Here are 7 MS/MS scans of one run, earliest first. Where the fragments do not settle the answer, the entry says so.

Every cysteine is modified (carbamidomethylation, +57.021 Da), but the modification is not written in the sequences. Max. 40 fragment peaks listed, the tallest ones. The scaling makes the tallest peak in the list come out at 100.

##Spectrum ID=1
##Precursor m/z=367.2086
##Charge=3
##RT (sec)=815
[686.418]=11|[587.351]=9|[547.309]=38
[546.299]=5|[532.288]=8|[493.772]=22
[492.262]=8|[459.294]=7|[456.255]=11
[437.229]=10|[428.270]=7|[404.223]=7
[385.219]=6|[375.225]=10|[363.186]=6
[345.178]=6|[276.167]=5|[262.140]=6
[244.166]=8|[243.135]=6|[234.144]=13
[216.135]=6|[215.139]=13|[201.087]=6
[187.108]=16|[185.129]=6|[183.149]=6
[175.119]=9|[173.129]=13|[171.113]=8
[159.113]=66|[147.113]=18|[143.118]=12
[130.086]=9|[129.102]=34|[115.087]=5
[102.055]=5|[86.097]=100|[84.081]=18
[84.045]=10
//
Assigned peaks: -
Putative peptide: unknown

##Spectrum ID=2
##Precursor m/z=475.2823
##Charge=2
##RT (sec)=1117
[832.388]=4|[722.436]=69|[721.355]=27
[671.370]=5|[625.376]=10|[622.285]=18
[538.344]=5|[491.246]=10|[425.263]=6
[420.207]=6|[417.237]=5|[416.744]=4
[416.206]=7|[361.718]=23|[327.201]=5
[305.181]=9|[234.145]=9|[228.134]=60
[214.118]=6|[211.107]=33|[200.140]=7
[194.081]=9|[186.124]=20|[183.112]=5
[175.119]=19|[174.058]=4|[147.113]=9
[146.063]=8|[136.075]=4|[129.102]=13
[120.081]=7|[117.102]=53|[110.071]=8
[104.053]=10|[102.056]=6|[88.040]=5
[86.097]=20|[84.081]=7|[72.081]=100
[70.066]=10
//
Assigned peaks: 175.119 (y1 +R) | 425.263 (y3 +IH) | 538.344 (y4 +I) | 625.376 (y5 +S) | 722.436 (y6 +P) | 361.718 (y6++) | 228.134 (b2 +VQ) | 416.744 (y7-H2O++) | 417.237 (y7-NH3++) | 211.107 (b2-NH3) | 200.140 (a2) | 70.066 (imm. P) | 72.081 (imm. V) | 86.097 (imm. L/I) | 110.071 (imm. H)
Putative peptide: VQPSIIHR, 85% or something else, 15%
PTMs: none
Calculated monoisotopic mass: 948.5505 Da
Precursor error: -0.5 ppm
Intensity explained: 59%
Order taken from the database: V1-Q2, I6-H7

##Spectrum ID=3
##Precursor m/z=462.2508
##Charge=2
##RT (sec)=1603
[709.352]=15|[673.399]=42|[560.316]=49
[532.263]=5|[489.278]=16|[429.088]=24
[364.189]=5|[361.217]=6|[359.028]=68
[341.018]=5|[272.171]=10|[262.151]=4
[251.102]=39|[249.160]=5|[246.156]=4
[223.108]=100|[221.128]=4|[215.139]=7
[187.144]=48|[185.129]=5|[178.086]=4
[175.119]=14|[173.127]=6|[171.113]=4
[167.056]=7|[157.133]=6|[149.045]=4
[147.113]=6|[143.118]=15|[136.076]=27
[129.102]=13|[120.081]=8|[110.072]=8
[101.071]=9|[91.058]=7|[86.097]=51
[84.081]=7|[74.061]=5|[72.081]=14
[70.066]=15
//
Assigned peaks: 175.119 (y1 +R) | 262.151 (y2 +S) | 361.217 (y3 +V) | 489.278 (y4 +Q) | 560.316 (y5 +A) | 673.399 (y6 +L) | 251.102 (b2 +SY) | 364.189 (b3 +L) | 223.108 (a2) | 157.133 (internal LA-CO) | 185.129 (internal LA) | 72.081 (imm. V) | 86.097 (imm. L/I) | 101.071 (imm. Q) | 136.076 (imm. Y)
Putative peptide: SYLAQVSR, 90%
PTMs: none
Calculated monoisotopic mass: 922.4872 Da
Precursor error: -0.2 ppm
Intensity explained: 56%
Order taken from the database: S1-Y2

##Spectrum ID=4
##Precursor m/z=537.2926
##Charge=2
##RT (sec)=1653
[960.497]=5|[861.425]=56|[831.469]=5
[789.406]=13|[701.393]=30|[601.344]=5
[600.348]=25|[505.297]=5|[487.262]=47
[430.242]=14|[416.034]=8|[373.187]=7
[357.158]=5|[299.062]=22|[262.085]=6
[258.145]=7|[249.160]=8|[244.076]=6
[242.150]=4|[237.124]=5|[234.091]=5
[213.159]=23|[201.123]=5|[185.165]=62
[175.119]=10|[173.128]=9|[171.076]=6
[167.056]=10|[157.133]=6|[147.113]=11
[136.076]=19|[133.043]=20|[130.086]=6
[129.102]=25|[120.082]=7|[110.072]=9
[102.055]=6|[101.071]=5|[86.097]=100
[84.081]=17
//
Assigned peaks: 175.119 (y1 +R) | 430.242 (y4 +PAS) | 487.262 (y5 +G) | 600.348 (y6 +L) | 701.393 (y7 +T) | 861.425 (y8 +C) | 960.497 (y9 +V) | 213.159 (b2 +IV) | 373.187 (b3 +C) | 185.165 (a2) | 234.091 (internal CT-CO) | 244.076 (internal CT-H2O) | 262.085 (internal CT) | 86.097 (imm. L/I) | 133.043 (imm. C(cam))
Putative peptide: IVCTLGPASR, 50% or LVCTLGPASR, 50%
The I/L forms fit the peaks equally well.

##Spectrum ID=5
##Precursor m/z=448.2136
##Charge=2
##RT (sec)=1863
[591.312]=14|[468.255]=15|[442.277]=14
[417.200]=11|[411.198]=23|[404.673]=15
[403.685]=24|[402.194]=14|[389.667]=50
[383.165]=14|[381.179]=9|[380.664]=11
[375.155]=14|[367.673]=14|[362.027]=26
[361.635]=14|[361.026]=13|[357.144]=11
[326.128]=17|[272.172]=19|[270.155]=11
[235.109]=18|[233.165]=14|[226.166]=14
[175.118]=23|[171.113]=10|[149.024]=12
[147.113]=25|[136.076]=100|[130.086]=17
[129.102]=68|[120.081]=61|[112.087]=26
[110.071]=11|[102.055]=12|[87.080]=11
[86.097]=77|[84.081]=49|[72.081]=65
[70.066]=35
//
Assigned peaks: -
Putative peptide: no reliable match

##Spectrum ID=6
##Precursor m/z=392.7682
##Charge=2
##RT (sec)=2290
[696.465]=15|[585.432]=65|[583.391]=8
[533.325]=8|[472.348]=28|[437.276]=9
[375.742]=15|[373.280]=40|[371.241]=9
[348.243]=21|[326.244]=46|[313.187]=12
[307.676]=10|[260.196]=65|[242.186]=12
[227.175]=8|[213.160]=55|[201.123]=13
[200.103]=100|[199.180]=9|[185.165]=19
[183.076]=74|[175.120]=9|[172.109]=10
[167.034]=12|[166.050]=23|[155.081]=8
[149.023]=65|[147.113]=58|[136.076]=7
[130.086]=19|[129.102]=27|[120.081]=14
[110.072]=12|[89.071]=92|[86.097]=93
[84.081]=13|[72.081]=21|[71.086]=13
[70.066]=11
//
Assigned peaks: 147.113 (y1 +K) | 260.196 (y2 +L) | 373.280 (y3 +L) | 472.348 (y4 +V) | 585.432 (y5 +L) | 200.103 (b2 +AQ) | 313.187 (b3 +L) | 129.102 (y1-H2O) | 130.086 (y1-NH3) | 242.186 (y2-H2O) | 696.465 (y6-NH3) | 183.076 (b2-NH3) | 172.109 (a2) | 185.165 (internal LV-CO) | 199.180 (internal LL-CO) | 213.160 (internal LV) | 227.175 (internal LL) | 326.244 (internal LVL) | 72.081 (imm. V) | 84.081 (imm. K-NH3) | 86.097 (imm. L/I)
Putative peptide: AQLVLLK, 30% or AQLVIIK, 30% or AQIVILK, 30% or something else, 10%
The I/L forms fit the peaks equally well.

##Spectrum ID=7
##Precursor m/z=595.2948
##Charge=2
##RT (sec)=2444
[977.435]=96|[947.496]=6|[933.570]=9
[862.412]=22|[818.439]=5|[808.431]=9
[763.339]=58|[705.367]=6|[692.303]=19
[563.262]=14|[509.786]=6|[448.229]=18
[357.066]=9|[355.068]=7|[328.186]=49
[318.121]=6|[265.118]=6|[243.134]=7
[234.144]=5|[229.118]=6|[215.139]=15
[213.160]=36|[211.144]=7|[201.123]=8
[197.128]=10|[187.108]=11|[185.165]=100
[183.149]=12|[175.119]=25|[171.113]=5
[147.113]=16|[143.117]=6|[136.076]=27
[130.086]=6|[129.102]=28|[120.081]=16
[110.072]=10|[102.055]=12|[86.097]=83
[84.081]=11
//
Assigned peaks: -
Putative peptide: unassigned

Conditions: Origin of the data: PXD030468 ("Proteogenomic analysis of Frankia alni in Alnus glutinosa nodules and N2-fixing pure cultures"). Sample conditions: organism: Frankia alni; strain: ACN14a. Enzyme used for proteolysis: trypsin. Instrument of acquisition: Q Exactive HF.